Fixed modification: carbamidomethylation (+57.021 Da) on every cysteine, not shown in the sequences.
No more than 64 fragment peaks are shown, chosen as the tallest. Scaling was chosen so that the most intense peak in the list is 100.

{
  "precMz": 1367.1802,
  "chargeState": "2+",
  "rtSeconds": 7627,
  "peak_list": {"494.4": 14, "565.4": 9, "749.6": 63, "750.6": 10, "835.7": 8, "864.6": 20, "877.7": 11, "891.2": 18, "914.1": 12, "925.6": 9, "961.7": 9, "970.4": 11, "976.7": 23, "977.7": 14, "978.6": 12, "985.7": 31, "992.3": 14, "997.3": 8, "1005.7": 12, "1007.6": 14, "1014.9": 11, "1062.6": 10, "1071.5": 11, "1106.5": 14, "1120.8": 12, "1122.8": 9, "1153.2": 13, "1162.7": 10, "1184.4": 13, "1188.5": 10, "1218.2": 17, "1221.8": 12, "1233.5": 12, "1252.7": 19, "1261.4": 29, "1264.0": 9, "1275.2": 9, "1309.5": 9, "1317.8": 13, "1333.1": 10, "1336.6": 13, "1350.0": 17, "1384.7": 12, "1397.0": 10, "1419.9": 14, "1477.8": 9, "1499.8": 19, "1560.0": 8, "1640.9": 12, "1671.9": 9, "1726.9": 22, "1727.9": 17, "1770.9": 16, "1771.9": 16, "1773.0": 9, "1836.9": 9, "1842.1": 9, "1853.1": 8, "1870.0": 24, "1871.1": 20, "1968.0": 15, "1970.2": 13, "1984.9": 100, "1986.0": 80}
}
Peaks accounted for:
494.4	y4
565.4	y5
749.6	y7
864.6	y8
1062.6	y10
1419.9	y13
1726.9	y16
1970.2	y18
985.7	y18(2+)
1261.4	y22(2+)
1317.8	y23(2+)
1007.6	b8
1671.9	b14
1770.9	b15
1870.0	b16
1984.9	b17
1120.8	b20(2+)
1384.7	b12-NH3
1853.1	b16-NH3
1968.0	b17-NH3
750.6	y7 13C
1727.9	y16 13C
1771.9	b15 13C
1871.1	b16 13C
1986.0	b17 13C
Likeliest peptide: VISWYDNESGYSNRVVDLAAYIAK, very high
Modified residues: none
Molecular formula: C124H185N31O39
Cleavages seen: 11 of 23
Protein: Glyceraldehyde-3-phosphate dehydrogenase 1 (gapA, P09124)
Species: Bacillus subtilis
Residues the ladder does not order: S3-D6, N7-E8, S9-Y11, S12-R14, L18-A19, Y21-K24

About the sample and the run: Sample origin: Bacillus subtilis subsp. subtilis str. 168. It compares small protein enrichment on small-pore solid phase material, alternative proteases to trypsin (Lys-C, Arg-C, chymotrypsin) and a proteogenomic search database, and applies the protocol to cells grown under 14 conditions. Experimental condition: strain: 168 trp+; material: cells; extract: Lys-C digest; method: LTQ Orbitrap Elite, CID. Digestion of the proteins employed trypsin. Fragmentation: CID. Low-resolution MS/MS; allow 0.5 m/z on fragment masses.